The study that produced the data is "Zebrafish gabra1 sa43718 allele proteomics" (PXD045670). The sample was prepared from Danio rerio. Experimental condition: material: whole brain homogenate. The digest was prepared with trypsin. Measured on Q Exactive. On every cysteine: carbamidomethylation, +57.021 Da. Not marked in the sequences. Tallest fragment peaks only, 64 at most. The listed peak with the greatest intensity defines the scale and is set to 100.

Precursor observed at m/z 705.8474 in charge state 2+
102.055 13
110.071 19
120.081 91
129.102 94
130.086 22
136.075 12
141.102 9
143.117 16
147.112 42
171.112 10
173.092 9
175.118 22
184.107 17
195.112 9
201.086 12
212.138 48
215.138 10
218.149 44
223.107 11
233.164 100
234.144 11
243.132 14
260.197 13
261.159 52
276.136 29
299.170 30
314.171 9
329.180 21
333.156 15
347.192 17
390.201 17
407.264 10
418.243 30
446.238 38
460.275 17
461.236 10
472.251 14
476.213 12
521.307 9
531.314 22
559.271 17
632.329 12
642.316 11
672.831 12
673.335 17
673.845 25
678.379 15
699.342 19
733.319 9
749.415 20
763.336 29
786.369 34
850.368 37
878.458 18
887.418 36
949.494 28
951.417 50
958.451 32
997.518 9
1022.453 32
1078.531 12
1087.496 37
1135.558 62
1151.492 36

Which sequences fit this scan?
#1 M[Oxidation]KGEAEAFALEAK	0.99

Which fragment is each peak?
y1-H2O 129.102
immonium F 120.081
y11 1135.558
b9 951.417
b2-CH4SO 212.138
y2 218.149
y1 147.112
b9-CH4SO 887.418
b2 276.136
y9 949.494
parent-CH4SO 2+ 673.845
y1-NH3 130.086
y5 531.314
y3-H2O 329.180
y7 749.415
y8 878.458
y3 347.192
y11-H2O 2+ 559.271
y4 460.275
b3 333.156
y6 678.379
immonium E 102.055
y12 2+ 632.329
b9 2+ 476.213
y10 1078.531
int ALE 314.171
b7 733.319
Looks chimeric with: FLEATSGM[Oxidation]SPAER (2+, m/z 706.33): y1 175.118, b2 261.159, b3 390.201, b4 461.236, y4 472.251, y7 763.336, y8 850.368, y10 1022.453, y11 1151.492